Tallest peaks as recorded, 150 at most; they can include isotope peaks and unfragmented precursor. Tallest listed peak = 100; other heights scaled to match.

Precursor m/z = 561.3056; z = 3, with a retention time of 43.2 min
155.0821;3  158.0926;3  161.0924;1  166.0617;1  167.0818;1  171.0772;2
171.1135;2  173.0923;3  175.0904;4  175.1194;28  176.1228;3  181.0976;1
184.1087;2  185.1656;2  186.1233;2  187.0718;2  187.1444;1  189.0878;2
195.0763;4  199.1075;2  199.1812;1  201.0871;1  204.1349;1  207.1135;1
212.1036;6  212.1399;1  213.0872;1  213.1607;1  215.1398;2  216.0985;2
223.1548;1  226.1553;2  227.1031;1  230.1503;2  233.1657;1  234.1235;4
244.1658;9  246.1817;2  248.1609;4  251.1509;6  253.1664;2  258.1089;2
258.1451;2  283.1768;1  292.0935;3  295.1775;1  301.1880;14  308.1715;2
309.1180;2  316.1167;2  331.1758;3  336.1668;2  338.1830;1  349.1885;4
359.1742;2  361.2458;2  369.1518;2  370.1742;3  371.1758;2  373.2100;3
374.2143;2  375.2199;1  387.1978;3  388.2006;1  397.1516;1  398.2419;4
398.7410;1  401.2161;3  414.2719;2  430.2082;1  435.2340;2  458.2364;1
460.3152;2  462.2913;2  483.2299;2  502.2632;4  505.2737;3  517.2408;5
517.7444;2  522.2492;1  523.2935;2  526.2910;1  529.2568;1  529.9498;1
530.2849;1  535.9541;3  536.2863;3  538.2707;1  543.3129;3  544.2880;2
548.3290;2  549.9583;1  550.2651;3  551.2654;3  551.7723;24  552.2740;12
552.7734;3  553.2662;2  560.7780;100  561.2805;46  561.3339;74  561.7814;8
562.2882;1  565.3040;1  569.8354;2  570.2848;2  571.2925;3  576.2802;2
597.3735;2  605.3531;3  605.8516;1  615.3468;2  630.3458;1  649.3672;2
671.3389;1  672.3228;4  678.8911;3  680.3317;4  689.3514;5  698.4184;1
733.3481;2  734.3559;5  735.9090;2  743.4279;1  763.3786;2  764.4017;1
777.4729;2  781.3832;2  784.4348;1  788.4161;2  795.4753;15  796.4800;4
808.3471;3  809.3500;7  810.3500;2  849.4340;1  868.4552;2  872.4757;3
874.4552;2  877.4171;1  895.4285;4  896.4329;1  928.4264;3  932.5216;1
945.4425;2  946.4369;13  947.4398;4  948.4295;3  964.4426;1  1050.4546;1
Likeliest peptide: NPNFANTKPTHVLTK
Estimated confidence: 99%
Next best: none
Modified residues: none
Monoisotopic mass: 1680.8948 Da
Measured neutral mass: 1680.895 Da
Order not shown by the fragments: N6-T7, T14-K15
What each peak is: 184.1087 = a2, 195.0763 = b2-NH3, 212.1036 = b2, 230.1503 = y2-H2O, 248.1609 = y2, 309.1180 = b3-NH3, 361.2458 = y3, 398.2419 = y7++, 398.7410 = y7++ iso1, 460.3152 = y4, 462.2913 = y8++, 523.2935 = y14+++, 569.8354 = y10++, 597.3735 = y5, 605.3531 = y11++, 605.8516 = y11++ iso1, 678.8911 = y12++, 698.4184 = y6, 735.9090 = y13++, 784.4348 = y14++, 795.4753 = y7, 796.4800 = y7 iso1

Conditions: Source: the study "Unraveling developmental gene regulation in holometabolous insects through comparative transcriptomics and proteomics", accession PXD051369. The sample derives from Bombyx mori. The sample: material: whole animal; time: pupa, day 3 post-pupation; stage: pupa. Digestion of the proteins employed trypsin. MS instrument: Orbitrap Exploris 480 | fragmentation: HCD.